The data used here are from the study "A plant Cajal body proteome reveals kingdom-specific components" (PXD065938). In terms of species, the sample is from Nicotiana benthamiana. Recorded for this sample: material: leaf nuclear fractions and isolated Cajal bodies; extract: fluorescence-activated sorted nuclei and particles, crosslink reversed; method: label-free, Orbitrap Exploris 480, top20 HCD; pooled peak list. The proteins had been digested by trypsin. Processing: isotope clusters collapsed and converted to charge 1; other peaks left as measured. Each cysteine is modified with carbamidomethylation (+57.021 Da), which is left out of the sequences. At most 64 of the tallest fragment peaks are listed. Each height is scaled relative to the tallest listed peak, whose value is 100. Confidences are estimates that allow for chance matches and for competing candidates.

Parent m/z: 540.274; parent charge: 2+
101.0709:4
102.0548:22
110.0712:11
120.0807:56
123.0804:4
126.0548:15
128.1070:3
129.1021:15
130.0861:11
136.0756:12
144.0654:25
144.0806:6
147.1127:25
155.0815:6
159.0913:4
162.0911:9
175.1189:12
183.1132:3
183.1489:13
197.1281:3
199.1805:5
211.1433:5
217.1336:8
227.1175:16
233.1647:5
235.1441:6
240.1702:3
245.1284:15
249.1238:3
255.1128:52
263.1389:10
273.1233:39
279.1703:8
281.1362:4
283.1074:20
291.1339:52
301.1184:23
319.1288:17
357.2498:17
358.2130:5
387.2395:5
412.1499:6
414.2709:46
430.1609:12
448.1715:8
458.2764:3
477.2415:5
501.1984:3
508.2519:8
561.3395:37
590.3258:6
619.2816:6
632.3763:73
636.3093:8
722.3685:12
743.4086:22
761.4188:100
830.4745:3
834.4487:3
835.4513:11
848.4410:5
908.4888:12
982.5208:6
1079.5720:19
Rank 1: (+42.01)-EFEAFGPIK (75%)
Observed mass: 1078.533 Da
Peak labels: {"y7": 761.4188, "y6": 632.3763, "Imm-F": 120.0807, "a2": 291.1339, "y4": 414.2709, "y5": 561.3395, "a1": 144.0654, "y1": 147.1127, "b2-H2O": 301.1184, "Imm-E": 102.0548, "y7-H2O": 743.4086, "y3": 357.2498, "b2": 319.1288, "y1-H2O": 129.1021, "internal PI-CO": 183.1489, "y8": 908.4888, "b3-H2O": 430.1609, "y1-NH3": 130.0861, "b3": 448.1715, "internal GP": 155.0815, "internal PI": 211.1433, "b4-H2O": 501.1984}